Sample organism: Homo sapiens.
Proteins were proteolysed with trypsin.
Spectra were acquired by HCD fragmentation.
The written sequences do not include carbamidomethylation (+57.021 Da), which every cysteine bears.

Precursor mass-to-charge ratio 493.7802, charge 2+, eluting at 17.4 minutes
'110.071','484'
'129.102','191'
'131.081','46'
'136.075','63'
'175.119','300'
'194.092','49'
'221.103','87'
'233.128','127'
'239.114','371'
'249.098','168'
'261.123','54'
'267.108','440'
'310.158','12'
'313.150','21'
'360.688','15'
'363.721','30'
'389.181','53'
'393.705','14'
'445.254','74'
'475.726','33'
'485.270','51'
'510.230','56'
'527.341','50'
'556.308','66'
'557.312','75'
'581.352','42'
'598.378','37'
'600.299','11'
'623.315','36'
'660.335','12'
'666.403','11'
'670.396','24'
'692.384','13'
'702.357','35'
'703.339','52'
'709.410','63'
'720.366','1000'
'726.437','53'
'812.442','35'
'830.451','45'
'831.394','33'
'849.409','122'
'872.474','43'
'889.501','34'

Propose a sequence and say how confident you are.
PYQAPVRR
Estimated confidence: near certain

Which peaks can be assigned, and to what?
175.119 y1
233.128 a2
445.254 y7^2
136.075 immonium Y
709.410 y6-17
261.123 b2
389.181 b3
726.437 y6
485.270 p-17^2
527.341 y4
872.474 y7-17
581.352 y5-17
598.378 y5
812.442 b7
889.501 y7
363.721 y6^2